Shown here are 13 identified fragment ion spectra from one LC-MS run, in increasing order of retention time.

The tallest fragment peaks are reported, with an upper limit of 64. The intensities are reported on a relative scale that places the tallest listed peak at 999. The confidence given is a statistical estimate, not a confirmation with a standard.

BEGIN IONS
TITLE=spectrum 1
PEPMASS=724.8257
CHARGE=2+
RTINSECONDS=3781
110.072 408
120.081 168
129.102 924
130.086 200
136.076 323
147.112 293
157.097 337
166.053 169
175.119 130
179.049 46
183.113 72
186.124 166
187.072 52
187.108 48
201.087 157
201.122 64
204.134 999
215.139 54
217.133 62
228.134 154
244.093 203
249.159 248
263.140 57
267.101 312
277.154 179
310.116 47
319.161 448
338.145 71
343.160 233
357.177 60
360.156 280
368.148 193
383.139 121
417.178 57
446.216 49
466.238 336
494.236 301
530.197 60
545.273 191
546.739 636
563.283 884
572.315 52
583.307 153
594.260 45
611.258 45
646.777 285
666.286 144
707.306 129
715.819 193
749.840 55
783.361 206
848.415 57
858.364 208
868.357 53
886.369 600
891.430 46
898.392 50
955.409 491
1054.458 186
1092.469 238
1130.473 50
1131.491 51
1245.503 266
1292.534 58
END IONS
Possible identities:
- GVAEHGDGYPFDGK, confident, 99%
Mods: none
Elemental formula: C64H89N17O22
Theoretical neutral mass: 1447.6368 Da
Precursor mass error: +0.0 ppm
Cleavages seen: 10 of 13
Organism: Homo sapiens
Identified fragments: imm(H) (110.072), imm(F) (120.081), a_2 (129.102), y_1-NH3 (130.086), imm(Y) (136.076), y_1 (147.112), b_2 (157.097), y_2-H2O (186.124), y_2-NH3 (187.108), int AE (201.087), y_2 (204.134), b_3 (228.134), int HGD (310.116), y_3 (319.161), int AEH (338.145), b_4 (357.177), int PFD (360.156), int PFDG (417.178), a_5 (466.238), b_5 (494.236), y_5-H2O (545.273), y_10++ (546.739), y_5 (563.283), y_11++ (611.258), y_12++ (646.777), b_7 (666.286), precursor-H2O++ (715.819), y_7 (783.361), b_9-H2O (868.357), b_9 (886.369), y_8 (898.392), y_9 (955.409), y_10 (1092.469), b_11 (1130.473), b_12 (1245.503), y_12 (1292.534)

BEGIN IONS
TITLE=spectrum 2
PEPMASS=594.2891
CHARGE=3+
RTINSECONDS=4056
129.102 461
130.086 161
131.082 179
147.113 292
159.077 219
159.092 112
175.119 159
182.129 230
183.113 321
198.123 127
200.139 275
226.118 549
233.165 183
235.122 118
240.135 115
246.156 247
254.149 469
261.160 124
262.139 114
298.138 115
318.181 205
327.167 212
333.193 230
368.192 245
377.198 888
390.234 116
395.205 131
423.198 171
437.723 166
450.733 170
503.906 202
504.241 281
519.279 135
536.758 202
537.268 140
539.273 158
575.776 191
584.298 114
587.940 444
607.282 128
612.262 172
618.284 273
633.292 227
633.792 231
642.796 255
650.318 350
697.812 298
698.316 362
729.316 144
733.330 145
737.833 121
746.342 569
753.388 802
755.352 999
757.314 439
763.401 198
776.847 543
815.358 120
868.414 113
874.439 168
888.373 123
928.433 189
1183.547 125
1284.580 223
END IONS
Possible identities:
- GTLPQTWEDPHEKDK, confident, 99%
Mods: none
Elemental formula: C78H117N21O27
Theoretical neutral mass: 1779.8428 Da
Precursor mass error: +1.5 ppm
Cleavages seen: 10 of 14
Organism: Homo sapiens
Identified fragments: y_1-H2O (129.102), y_1-NH3 (130.086), a_2 (131.082), y_1 (147.113), b_2 (159.077), imm(W) (159.092), int PQ-CO (198.123), int PQ (226.118), b_3-H2O (254.149), y_2 (262.139), int PQT (327.167), y_6-H2O++ (368.192), y_6++ (377.198), y_3 (390.234), int HEK (395.205), y_12+++ (503.906), y_12+++ M+1 (504.241), y_4 (519.279), int PHEKD (607.282), y_10-H2O++ (633.792), y_10++ (642.796), y_11-NH3++ (698.316), y_12-H2O++ (746.342), y_6 (753.388), y_12++ (755.352), int PQTWED (757.314), y_7 (868.414), y_9 (1183.547), y_10 (1284.580)

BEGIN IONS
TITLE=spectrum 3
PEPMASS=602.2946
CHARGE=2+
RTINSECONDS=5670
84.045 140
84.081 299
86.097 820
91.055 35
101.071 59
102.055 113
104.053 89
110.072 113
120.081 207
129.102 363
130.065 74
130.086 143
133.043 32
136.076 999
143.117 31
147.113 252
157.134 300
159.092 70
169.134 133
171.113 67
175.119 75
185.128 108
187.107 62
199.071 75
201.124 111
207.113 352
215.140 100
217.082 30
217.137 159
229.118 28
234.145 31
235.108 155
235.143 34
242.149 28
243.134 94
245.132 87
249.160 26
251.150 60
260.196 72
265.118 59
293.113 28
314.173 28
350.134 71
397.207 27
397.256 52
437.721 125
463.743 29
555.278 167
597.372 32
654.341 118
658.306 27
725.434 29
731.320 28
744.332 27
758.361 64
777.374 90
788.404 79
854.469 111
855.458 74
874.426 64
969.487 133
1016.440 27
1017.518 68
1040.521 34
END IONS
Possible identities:
- YADSLVGTYSK, probable, 90%
Mods: none
Elemental formula: C54H82N12O19
Theoretical neutral mass: 1202.5819 Da
Precursor mass error: -6.0 ppm
Cleavages seen: 8 of 10
Identified fragments: imm(K-NH3) (84.081), imm(L/I) (86.097), y_1-H2O (129.102), y_1-NH3 (130.086), imm(Y) (136.076), y_1 (147.113), int SL (201.124), a_2 (207.113), y_2 (234.145), b_2 (235.108), int TY (265.118), b_3 (350.134), y_3 (397.207), y_5 (555.278), y_6 (654.341), y_8 (854.469), y_9 (969.487), y_10 (1040.521)

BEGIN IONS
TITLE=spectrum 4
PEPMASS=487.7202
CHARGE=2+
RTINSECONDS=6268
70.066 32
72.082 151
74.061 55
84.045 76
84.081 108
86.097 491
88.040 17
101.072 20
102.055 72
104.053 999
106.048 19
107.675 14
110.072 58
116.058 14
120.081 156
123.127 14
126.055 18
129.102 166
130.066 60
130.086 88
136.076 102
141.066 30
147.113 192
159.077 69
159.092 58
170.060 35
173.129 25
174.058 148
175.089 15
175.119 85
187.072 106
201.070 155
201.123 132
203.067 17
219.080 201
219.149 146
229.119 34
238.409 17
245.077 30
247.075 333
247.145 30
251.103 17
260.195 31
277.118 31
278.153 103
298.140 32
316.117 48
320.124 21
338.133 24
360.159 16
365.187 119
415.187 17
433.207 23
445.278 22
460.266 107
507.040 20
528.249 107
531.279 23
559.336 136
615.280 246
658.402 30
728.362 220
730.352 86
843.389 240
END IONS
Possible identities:
- MDLSYSMK, confident, 99%
Mods: none
Elemental formula: C41H67N9O14S2
Theoretical neutral mass: 973.4249 Da
Precursor mass error: +1.0 ppm
Cleavages seen: 7 of 7
Identified fragments: imm(K-NH3) (84.081), imm(L/I) (86.097), imm(D) (88.040), imm(M) (104.053), y_1-H2O (129.102), y_1-NH3 (130.086), imm(Y) (136.076), y_1 (147.113), int LS-CO (173.129), int LS (201.123), a_2 (219.080), int DL (229.119), b_2 (247.075), int SY (251.103), y_2 (278.153), int SYS-H2O (320.124), int SYS (338.133), b_3 (360.159), y_3 (365.187), y_4 (528.249), y_5 (615.280), y_6 (728.362), y_7 (843.389)

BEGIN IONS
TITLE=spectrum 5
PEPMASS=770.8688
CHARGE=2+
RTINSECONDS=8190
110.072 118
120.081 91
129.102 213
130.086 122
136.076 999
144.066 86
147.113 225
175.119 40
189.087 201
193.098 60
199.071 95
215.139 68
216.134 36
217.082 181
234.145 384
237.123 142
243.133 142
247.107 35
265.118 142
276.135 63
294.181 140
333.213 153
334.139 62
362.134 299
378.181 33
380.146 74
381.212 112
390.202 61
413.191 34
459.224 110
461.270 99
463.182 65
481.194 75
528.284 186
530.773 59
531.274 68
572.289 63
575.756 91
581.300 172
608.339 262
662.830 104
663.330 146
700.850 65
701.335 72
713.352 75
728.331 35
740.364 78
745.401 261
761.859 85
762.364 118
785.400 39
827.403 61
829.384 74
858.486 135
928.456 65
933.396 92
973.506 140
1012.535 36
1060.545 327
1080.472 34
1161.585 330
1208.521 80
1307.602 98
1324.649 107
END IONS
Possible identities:
- DTYTSDLHFQVSK, confident, 99%
Mods: none
Elemental formula: C68H101N17O24
Theoretical neutral mass: 1539.7205 Da
Precursor mass error: +1.6 ppm
Cleavages seen: 12 of 12
Organism: Homo sapiens
Identified fragments: imm(H) (110.072), imm(F) (120.081), y_1-H2O (129.102), y_1-NH3 (130.086), imm(Y) (136.076), y_1 (147.113), a_2 (189.087), b_2-H2O (199.071), y_2-H2O (216.134), b_2 (217.082), y_2 (234.145), int TY-CO (237.123), int TY-H2O (247.107), int TY (265.118), int FQ (276.135), y_3 (333.213), b_3-H2O (362.134), b_3 (380.146), int HFQ (413.191), y_4 (461.270), b_4-H2O (463.182), b_4 (481.194), y_9++ (530.773), y_9++ M+1 (531.274), y_10-H2O++ (572.289), y_10++ (581.300), y_5 (608.339), y_11++ (662.830), y_11++ M+1 (663.330), y_12++ (713.352), y_6 (745.401), precursor-H2O++ (761.859), precursor-NH3++ (762.364), y_7 (858.486), b_8 (933.396), y_8 (973.506), y_9 (1060.545), b_9 (1080.472), y_10 (1161.585), b_10 (1208.521), b_11 (1307.602), y_11 (1324.649)

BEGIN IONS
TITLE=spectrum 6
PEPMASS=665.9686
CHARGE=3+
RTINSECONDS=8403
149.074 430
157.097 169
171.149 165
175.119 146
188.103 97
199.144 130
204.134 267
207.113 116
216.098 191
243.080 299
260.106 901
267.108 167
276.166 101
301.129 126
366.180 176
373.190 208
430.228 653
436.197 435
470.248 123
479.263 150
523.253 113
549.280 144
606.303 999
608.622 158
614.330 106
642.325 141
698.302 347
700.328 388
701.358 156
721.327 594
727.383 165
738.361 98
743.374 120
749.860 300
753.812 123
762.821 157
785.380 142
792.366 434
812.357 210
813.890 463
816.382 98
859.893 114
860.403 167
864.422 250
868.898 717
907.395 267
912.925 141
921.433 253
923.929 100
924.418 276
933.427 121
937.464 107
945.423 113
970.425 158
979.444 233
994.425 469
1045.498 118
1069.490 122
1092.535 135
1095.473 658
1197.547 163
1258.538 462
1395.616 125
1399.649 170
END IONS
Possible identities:
- MQLVEHYTSDADGLC[Carbamidomethyl]TR, confident, 99%
Mods: carbamidomethylation on C15
Elemental formula: C82H130N24O30S2
Theoretical neutral mass: 1994.8826 Da
Precursor mass error: +0.7 ppm
Cleavages seen: 15 of 16
Organism: Homo sapiens
Identified fragments: y_1 (175.119), b_2-NH3 (243.080), b_2 (260.106), int EH (267.108), y_2 (276.166), int HY (301.129), int VEH (366.180), b_3 (373.190), y_3 (436.197), int LVEH (479.263), y_4 (549.280), y_5 (606.303), y_12++ (698.302), y_6 (721.327), b_6 (738.361), y_13-H2O++ (753.812), y_13++ (762.821), y_7 (792.366), y_14++ (812.357), y_15-H2O++ (859.893), y_15++ (868.898), y_8 (907.395), y_16-H2O++ (923.929), y_16-NH3++ (924.418), y_9 (994.425), y_10 (1095.473), y_11 (1258.538)

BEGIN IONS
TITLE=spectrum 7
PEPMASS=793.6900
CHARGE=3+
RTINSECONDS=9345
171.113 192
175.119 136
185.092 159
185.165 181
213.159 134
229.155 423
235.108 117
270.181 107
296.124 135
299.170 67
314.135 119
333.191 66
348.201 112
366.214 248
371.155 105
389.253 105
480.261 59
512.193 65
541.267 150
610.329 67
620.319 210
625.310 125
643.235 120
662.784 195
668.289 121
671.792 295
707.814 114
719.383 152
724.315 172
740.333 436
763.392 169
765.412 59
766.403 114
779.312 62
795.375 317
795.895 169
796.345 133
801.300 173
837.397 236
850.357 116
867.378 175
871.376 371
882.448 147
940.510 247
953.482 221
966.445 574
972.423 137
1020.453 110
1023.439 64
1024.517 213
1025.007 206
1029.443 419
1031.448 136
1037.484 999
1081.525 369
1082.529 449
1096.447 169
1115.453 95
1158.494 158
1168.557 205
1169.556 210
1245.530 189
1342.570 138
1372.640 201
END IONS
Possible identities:
- AVQC[Carbamidomethyl]QHLEAPSEGTMDC[Carbamidomethyl]VHPL, confident, 99%
Mods: carbamidomethylation on C4 and carbamidomethylation on C17
Elemental formula: C98H155N29O34S3
Theoretical neutral mass: 2378.0453 Da
Precursor mass error: +1.2 ppm
Cleavages seen: 15 of 20
Organism: Homo sapiens
Identified fragments: b_2 (171.113), int PS (185.092), y_2 (229.155), int PSE-H2O (296.124), b_3 (299.170), int PSE (314.135), y_3-H2O (348.201), y_3 (366.214), int PSEG (371.155), int DC[Carbamidomethyl]VH (512.193), y_5 (625.310), y_12-H2O++ (662.784), y_12++ (671.792), b_6 (724.315), y_6 (740.333), b_7 (837.397), y_7 (871.376), b_8 (966.445), y_8 (972.423), b_9-NH3 (1020.453), y_9 (1029.443), b_9 (1037.484), y_19-NH3++ (1096.447), y_10 (1158.494), y_11 (1245.530), y_12 (1342.570)

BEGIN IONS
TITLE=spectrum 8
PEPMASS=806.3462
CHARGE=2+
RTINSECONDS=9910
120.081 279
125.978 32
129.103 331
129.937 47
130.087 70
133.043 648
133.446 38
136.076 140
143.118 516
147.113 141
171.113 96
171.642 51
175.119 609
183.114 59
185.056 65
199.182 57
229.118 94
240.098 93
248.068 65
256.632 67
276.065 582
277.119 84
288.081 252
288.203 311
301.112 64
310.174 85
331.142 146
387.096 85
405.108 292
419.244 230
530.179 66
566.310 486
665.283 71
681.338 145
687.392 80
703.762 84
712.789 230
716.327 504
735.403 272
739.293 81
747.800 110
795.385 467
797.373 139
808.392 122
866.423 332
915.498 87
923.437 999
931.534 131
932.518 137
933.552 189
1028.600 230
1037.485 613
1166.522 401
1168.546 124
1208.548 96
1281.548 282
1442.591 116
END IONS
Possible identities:
- GIC[Carbamidomethyl]DENGANDFMLR, confident, 99%
Mods: carbamidomethylation on C3
Elemental formula: C65H102N20O24S2
Theoretical neutral mass: 1610.6817 Da
Precursor mass error: -2.4 ppm
Cleavages seen: 12 of 13
Organism: Homo sapiens
Identified fragments: imm(F) (120.081), imm(C(cam)) (133.043), a_2 (143.118), b_2 (171.113), y_1 (175.119), int C[Carbamidomethyl]D-CO (248.068), int C[Carbamidomethyl]D (276.065), y_2 (288.203), int ENG (301.112), b_3 (331.142), int C[Carbamidomethyl]DE-H2O (387.096), int C[Carbamidomethyl]DE (405.108), y_3 (419.244), y_4 (566.310), y_5 (681.338), y_12-NH3++ (712.789), y_6 (795.385), y_7 (866.423), y_8 (923.437), y_9 (1037.485), y_10 (1166.522), y_11 (1281.548)

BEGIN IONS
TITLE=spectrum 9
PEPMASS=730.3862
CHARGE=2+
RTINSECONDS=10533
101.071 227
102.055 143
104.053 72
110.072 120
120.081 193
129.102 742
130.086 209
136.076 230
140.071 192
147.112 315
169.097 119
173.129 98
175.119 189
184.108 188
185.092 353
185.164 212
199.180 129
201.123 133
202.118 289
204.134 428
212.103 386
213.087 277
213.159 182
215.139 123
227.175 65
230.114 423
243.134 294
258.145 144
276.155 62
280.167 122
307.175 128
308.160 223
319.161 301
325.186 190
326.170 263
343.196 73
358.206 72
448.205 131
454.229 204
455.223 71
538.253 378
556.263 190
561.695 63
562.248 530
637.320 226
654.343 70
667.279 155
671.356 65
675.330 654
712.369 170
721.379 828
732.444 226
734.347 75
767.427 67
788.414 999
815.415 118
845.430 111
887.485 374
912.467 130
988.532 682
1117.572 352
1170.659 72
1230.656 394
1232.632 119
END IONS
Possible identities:
- QTLETVLLNEDGK, confident, 99%
Mods: none
Elemental formula: C62H106N16O24
Theoretical neutral mass: 1458.7566 Da
Precursor mass error: +0.9 ppm
Cleavages seen: 11 of 12
Organism: Homo sapiens
Identified fragments: a_1 (101.071), imm(E) (102.055), y_1-H2O (129.102), y_1-NH3 (130.086), y_1 (147.112), int TV-CO (173.129), int VL-CO (185.164), int LL-CO (199.180), int TV (201.123), a_2 (202.118), y_2 (204.134), b_2-H2O (212.103), b_2-NH3 (213.087), int VL (213.159), int TL (215.139), int LL (227.175), b_2 (230.114), int LE (243.134), y_3 (319.161), b_3-H2O (325.186), b_3-NH3 (326.170), b_3 (343.196), y_4 (448.205), b_4-H2O (454.229), b_5-NH3 (556.263), y_5 (562.248), b_6-H2O (654.343), y_6 (675.330), precursor-H2O++ (721.379), b_7-H2O (767.427), y_7 (788.414), y_8 (887.485), y_9 (988.532), y_10 (1117.572), y_11 (1230.656)

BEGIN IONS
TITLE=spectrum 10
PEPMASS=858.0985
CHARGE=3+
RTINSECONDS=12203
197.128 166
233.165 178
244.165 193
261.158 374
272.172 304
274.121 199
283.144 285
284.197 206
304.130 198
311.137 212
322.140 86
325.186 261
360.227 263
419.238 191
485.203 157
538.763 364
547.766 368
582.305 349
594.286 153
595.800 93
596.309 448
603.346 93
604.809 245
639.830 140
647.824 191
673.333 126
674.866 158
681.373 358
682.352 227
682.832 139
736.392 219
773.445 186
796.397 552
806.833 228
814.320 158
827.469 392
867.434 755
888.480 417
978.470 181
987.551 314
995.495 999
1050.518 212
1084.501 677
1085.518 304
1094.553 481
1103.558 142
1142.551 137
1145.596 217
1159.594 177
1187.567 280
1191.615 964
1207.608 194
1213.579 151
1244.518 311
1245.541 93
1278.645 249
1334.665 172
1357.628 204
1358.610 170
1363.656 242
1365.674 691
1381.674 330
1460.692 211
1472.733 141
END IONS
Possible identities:
- KLDDGHLNNSLSSPVQADVYFPR, confident, 99%
Mods: none
Elemental formula: C113H174N32O37
Theoretical neutral mass: 2571.2718 Da
Precursor mass error: +0.7 ppm
Cleavages seen: 12 of 22
Organism: Homo sapiens
Identified fragments: int PV (197.128), y_2 (272.172), y_4-NH3++ (283.144), int YF (311.137), int PVQ (325.186), y_3 (419.238), b_10-H2O++ (538.763), b_10++ (547.766), y_4 (582.305), b_11-NH3++ (595.800), y_10++ (596.309), y_11++ (639.830), b_12++ (647.824), y_5 (681.373), b_13-NH3++ (682.832), y_6 (796.397), y_7 (867.434), y_8-NH3 (978.470), y_8 (995.495), y_9 (1094.553), b_21-NH3++ (1142.551), y_10 (1191.615), b_11 (1207.608), y_22-H2O++ (1213.579), y_11 (1278.645), b_13-H2O (1363.656), y_12 (1365.674), b_13 (1381.674), b_14-H2O (1460.692)

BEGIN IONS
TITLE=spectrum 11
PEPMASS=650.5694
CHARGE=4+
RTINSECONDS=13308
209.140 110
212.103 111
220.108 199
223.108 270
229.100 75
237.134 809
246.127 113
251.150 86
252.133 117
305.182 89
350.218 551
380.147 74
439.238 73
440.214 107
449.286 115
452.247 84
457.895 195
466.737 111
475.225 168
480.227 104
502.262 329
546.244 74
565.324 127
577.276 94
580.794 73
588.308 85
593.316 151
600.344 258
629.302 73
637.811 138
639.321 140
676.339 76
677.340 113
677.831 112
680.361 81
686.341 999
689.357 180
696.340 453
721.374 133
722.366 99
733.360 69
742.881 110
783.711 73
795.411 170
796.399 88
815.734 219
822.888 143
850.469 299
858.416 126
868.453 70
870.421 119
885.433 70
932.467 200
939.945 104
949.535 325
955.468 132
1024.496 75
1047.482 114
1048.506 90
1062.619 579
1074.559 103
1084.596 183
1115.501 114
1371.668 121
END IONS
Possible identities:
- GPPPMIQYAC[Carbamidomethyl]LPNLDHVGHPTER, confident, 99%
Mods: carbamidomethylation on C10
Elemental formula: C114H175N33O33S2
Theoretical neutral mass: 2598.2471 Da
Precursor mass error: +0.5 ppm
Cleavages seen: 17 of 22
Organism: Homo sapiens
Identified fragments: int HV-CO (209.140), int PN (212.103), int PM (229.100), int HV (237.134), b_3 (252.133), int PPMI (439.238), int PNLD (440.214), y_12+++ (457.895), y_8++ (466.737), b_5 (480.227), y_4 (502.262), y_10++ (580.794), b_6 (593.316), y_11-NH3++ (629.302), y_11++ (637.811), y_5 (639.321), int PNLDHV (676.339), y_12-H2O++ (677.340), y_12-NH3++ (677.831), y_12++ (686.341), y_6 (696.340), b_7 (721.374), y_13++ (742.881), y_7 (795.411), y_21+++ (815.734), y_14++ (822.888), y_15++ (858.416), y_8 (932.467), y_16++ (939.945), b_9 (955.468), y_9 (1047.482), b_10 (1115.501), y_12 (1371.668)

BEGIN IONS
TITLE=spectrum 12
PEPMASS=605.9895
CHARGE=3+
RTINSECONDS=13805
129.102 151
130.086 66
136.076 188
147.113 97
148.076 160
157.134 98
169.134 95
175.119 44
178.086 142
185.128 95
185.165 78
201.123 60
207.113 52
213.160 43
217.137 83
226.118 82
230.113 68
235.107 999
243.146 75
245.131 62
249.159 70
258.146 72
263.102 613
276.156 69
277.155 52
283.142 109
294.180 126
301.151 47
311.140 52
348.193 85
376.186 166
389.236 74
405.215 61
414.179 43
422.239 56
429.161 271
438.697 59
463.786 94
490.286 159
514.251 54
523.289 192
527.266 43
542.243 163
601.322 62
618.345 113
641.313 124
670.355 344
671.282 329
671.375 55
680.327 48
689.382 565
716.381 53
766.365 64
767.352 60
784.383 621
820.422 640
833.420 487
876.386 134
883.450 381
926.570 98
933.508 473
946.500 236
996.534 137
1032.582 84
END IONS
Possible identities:
- NKPTDDIVLMAQTLEK, confident, 99%
Mods: none
Elemental formula: C78H134N20O27S
Theoretical neutral mass: 1814.9448 Da
Precursor mass error: +1.0 ppm
Cleavages seen: 10 of 15
Organism: Homo sapiens
Identified fragments: y_1-H2O (129.102), y_1-NH3 (130.086), y_1 (147.113), b_2-NH3 (226.118), b_2 (243.146), y_2-H2O (258.146), y_2 (276.156), int AQT-H2O (283.142), int AQT (301.151), y_3 (389.236), int PTDD (429.161), y_4 (490.286), int PTDDI (542.243), y_5-NH3 (601.322), y_5 (618.345), int PTDDIV (641.313), y_6-H2O (671.375), y_6 (689.382), b_7-H2O (766.365), b_7-NH3 (767.352), b_7 (784.383), y_7 (820.422), b_8 (883.450), y_8 (933.508), b_9 (996.534), y_9 (1032.582)

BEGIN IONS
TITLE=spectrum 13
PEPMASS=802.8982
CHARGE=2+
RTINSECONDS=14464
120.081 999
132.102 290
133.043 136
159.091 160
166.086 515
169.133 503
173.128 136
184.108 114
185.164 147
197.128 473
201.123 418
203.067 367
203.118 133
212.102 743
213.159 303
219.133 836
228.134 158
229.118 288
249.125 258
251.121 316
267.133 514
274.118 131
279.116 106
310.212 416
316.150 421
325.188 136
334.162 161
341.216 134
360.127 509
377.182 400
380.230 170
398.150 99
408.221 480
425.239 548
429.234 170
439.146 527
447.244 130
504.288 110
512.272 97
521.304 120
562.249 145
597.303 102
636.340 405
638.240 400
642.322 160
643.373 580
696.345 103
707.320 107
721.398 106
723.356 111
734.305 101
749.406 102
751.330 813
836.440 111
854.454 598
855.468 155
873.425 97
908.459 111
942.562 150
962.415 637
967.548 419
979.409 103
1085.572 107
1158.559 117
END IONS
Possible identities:
- FMC[Carbamidomethyl]AQLPNPVLDSI, confident, 99%
Mods: carbamidomethylation on C3
Elemental formula: C71H113N17O21S2
Theoretical neutral mass: 1603.7738 Da
Precursor mass error: +5.0 ppm
Cleavages seen: 9 of 13
Organism: Homo sapiens
Identified fragments: imm(F) (120.081), y_1 (132.102), imm(C(cam)) (133.043), int PV-CO (169.133), int PN-CO (184.108), int VL-CO (185.164), int PV (197.128), y_2-H2O (201.123), int DS (203.067), int PN (212.102), int VL (213.159), y_2 (219.133), int LD (229.118), a_2 (251.121), b_2 (279.116), int PVL (310.212), y_3-H2O (316.150), int LPN (325.188), y_3 (334.162), int PNPV (408.221), int PVLD (425.239), y_4-H2O (429.234), b_3 (439.146), y_4 (447.244), int PVLDS (512.272), int PNPVLD (636.340), b_5 (638.240), y_6 (643.373), b_6-NH3 (734.305), b_6 (751.330), y_8-H2O (836.440), y_8 (854.454), b_8 (962.415), y_9 (967.548), b_10 (1158.559)

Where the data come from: Origin (species): Homo sapiens. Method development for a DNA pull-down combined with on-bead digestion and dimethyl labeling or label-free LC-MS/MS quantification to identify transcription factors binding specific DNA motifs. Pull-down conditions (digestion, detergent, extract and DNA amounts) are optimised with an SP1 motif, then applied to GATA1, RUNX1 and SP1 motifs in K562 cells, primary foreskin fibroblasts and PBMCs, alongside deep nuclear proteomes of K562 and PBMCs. Sample conditions: material: peripheral blood mononuclear cell nuclear extract; treatment: none (nuclear proteome); extract: nuclear extract, FASP digest; method: label-free, SAX fractionation; fraction: SAX pH 8. Frag. method: HCD.